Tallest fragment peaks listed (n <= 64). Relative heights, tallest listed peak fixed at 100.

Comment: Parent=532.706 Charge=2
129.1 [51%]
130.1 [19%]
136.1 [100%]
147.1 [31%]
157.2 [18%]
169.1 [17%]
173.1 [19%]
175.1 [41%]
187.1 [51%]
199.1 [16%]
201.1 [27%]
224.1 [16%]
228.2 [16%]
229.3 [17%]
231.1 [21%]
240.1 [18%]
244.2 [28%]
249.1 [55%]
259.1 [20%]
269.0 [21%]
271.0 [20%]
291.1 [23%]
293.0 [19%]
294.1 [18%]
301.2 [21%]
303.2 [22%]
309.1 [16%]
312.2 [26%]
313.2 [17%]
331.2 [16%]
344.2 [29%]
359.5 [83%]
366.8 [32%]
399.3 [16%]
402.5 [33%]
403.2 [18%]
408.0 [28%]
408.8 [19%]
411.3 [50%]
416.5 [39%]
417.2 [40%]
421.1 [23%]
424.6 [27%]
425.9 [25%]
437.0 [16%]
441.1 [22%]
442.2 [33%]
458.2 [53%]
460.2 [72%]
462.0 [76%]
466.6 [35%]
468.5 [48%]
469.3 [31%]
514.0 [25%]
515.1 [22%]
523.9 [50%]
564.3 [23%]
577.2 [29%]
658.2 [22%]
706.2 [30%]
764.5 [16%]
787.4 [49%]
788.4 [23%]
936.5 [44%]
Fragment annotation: y_1 at 147.1; y_3 at 411.3; y_5 at 706.2; y_7 at 936.5; b_3 at 359.5; a_3 at 331.2; y_2 or b_2 at 244.2; prec-H2O(2+) at 523.9
Assignment: KDDKS(ph)S(ph)PK
Confidence in the match: 0.70
Alternatives: KGDNY(ph)EMK (prob. 0.05); other (prob. 0.25)

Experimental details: Sample source (organism): Mus musculus. The instrument in this experiment was Orbitrap Fusion Lumos. Fragment tolerance: 0.5 m/z.